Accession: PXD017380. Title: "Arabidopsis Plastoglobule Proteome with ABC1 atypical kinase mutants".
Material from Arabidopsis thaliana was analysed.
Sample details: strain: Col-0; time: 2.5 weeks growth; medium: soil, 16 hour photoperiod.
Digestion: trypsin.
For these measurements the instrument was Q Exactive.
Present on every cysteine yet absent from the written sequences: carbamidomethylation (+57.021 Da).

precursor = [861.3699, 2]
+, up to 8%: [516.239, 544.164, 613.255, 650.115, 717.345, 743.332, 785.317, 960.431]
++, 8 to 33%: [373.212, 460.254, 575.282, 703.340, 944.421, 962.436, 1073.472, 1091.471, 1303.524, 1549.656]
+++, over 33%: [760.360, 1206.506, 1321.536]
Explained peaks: y4 (460.25) | y5 +D (575.28) | y6 +Q (703.34) | y7 +G (760.36) | y8 +W(ox) (962.44) | y9 +E (1091.47) | y10 +D (1206.51) | y11 +D (1321.54) | y13 +DI (1549.66) | y7-NH3 (743.33) | y8-H2O (944.42) | y9-H2O (1073.47) | y11-H2O (1303.52) | b6-H2O (613.26)
Best match: ATDIDDEW(ox)GQDGVER (0.90)
Theoretical neutral mass: 1720.7176 Da
Mass error: +4.4 ppm
Matched intensity: 94%
Backbone bonds with an ion: 9 of 14
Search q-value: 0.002
Precursor neutral mass: 1720.725 Da